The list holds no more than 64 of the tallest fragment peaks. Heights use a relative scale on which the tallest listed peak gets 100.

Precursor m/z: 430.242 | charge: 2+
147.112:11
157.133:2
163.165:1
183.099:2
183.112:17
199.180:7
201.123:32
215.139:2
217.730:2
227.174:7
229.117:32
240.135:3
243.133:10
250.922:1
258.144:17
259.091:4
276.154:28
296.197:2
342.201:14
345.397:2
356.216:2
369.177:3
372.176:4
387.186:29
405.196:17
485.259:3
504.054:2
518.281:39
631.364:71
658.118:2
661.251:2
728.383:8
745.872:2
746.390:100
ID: LDLLEEK (0.99)
Modifications: none | Backbone bonds with an ion: 6 of 6 | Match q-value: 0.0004 | Protein match: Acetyl-CoA carboxylase 1 (ACACA, Q13085) | Residues: 39-45 | Species: Homo sapiens | Order not shown by the fragments: none
Annotation: 147.112 = y1 +K, 276.154 = y2 +E, 405.196 = y3 +E, 518.281 = y4 +L, 631.364 = y5 +L, 746.390 = y6 +D, 229.117 = b2 +LD, 342.201 = b3 +L, 258.144 = y2-H2O, 387.186 = y3-H2O, 728.383 = y6-H2O, 201.123 = a2, 199.180 = internal LL-CO, 215.139 = internal LE-CO, 227.174 = internal LL, 243.133 = internal LE, 259.091 = internal EE, 356.216 = internal LLE, 372.176 = internal LEE, 485.259 = internal LLEE

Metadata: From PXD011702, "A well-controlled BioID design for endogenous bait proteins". The biological material was derived from Homo sapiens. Experimental condition: strain: HCT116; material: cells; treatment: doxorubicin and biotin; dose: doxorubicin 1 µM; biotin 50 µM; time: 24 h; medium: McCoy's 5A with dialyzed FBS; extract: streptavidin enrichment of biotinylated proteins. Protease for the digest: trypsin. Source instrument: Q Exactive. Fragment peaks have been charge-reduced to 1+ wherever their charge could be determined.